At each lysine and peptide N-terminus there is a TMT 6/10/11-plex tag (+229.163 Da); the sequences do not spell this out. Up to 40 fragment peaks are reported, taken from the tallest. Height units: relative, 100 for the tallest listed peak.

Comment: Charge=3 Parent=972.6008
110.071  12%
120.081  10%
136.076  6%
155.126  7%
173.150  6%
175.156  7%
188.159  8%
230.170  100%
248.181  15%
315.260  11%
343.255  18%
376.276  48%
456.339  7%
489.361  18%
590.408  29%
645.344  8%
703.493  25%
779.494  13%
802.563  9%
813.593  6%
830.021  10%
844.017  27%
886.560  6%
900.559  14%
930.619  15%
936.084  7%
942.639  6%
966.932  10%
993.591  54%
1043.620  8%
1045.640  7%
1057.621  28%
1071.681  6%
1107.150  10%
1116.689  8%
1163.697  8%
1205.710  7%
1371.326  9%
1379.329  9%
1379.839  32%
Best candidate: LLKEEKEELADQVLTLK, secure, 99%
Theoretical neutral mass: 2914.7766 Da; Mass error: +1.4 ppm; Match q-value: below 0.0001; Source protein: E3 ubiquitin-protein ligase BRE1A (RNF20, Q5VTR2); Protein positions: 776-792; Precursor neutral mass: 2914.781 Da
Annotated peaks:
- intact tag, 230.170
- b11^2, 993.591
- y1, 376.276
- y3, 590.408
- b12^2, 1057.621
- b8^2, 844.017
- y4, 703.493
- b1, 343.255
- y2, 489.361
- y6, 930.619
- b9^2, 900.559
- b7^2, 779.494
- a1, 315.260
- b13^2, 1107.150
- precursor-NH3^3, 966.932
- y5, 802.563
- b14^2, 1163.697
- y8, 1116.689
- b2, 456.339
- b15-NH3^2, 1205.710
- b10^2, 936.084
- y7, 1045.640
- b5, 1071.681
- b4, 942.639
- b3, 813.593

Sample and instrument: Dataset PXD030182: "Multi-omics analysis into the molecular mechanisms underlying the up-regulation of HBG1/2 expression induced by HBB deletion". The sample under study is from Homo sapiens. The study asks how homozygous knockout of HBB in the human erythroid progenitor cell line HUDEP2 leads to up-regulation of HBG1/2 (fetal globin). Wild-type and HBB-knockout cells (three biological replicates each) were compared by ATAC-seq, RNA-seq, TMT-labelled proteomics and TiO2-enriched phosphoproteomics. The sample: strain: HUDEP2; material: cells; mixed conditions: wild type and HBB knockout. Proteolysis was carried out with trypsin. For these measurements the instrument was LTQ Orbitrap and fragmentation was done by HCD.